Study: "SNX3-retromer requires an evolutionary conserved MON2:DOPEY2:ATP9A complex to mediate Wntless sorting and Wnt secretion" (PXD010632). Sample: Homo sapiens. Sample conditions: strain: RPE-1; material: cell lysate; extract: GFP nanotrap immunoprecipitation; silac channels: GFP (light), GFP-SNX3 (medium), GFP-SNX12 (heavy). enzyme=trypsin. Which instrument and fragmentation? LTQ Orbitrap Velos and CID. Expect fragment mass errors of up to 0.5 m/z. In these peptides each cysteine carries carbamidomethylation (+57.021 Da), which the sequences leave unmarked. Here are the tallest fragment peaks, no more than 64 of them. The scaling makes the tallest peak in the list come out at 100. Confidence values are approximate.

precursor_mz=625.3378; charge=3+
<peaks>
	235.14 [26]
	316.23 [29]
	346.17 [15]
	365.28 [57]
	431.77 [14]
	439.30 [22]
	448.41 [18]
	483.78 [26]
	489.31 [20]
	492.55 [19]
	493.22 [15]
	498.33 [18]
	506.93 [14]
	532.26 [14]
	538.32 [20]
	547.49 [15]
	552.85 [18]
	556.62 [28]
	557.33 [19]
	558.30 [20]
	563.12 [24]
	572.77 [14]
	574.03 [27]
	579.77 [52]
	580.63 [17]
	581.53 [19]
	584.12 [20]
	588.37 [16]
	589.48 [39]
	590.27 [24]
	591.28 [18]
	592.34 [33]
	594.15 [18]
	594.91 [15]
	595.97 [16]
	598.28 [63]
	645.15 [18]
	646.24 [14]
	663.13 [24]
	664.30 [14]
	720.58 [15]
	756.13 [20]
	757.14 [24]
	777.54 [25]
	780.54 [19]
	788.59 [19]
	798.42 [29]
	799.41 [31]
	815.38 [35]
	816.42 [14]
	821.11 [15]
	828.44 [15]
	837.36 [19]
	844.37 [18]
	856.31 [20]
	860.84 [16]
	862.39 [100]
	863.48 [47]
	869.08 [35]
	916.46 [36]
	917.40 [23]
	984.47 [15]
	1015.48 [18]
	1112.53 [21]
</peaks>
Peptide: HPELADK(+8.01)NVPNLHVM(+15.99)K(+8.01)
Assignment confidence: secure
Other possibilities: none
Precursor error: +3.4 ppm; Cleavages seen: 6 of 15; Precursor neutral mass: 1872.992 Da; Order not shown by the fragments: L4-D6, N8-V9, P10-K16
Fragment annotation:
862.39,y7
579.77,y15(3+)
863.48,y7 13C
869.08,y15(2+)
799.41,b7
235.14,b2
663.13,b6
756.13,y13(2+)
538.32,y4 or y9(2+)
844.37,y7-H2O
346.17,b3-H2O
431.77,y7(2+)
506.93,b9(2+)